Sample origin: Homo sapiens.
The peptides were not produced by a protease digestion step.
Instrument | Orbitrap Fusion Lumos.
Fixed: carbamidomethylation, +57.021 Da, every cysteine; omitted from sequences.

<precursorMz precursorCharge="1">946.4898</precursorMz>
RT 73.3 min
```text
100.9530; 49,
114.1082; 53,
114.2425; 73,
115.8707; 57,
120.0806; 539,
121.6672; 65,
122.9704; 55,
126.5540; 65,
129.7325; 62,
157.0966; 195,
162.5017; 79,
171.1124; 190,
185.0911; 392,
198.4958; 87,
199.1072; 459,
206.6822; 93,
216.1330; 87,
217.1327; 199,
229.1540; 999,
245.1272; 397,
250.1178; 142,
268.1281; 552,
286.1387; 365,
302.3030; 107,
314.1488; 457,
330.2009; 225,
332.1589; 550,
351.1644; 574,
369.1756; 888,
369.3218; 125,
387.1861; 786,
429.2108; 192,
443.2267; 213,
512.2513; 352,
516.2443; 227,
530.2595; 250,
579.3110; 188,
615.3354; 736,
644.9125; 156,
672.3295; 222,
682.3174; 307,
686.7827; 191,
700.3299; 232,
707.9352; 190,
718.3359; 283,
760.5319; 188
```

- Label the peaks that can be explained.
  120.0806 = imm. F, 157.0966 = a2, 185.0911 = b2, 229.1540 = y2, 268.1281 = internal PTS-18, 286.1387 = internal PTS, 330.2009 = y3, 332.1589 = b3, 387.1861 = internal PTST, 429.2108 = b4, 443.2267 = internal PFPT, 512.2513 = b5-18, 530.2595 = b5, 615.3354 = y6, 700.3299 = b7-18, 718.3359 = b7

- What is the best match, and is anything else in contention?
    SPFPTSTPL, probability 99%

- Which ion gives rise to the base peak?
  It is y2 at m/z 229.1540: the last 2 residues (PL), charge 1+.

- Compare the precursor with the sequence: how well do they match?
  The error is +1.9 ppm relative to the theoretical m/z of 946.4880.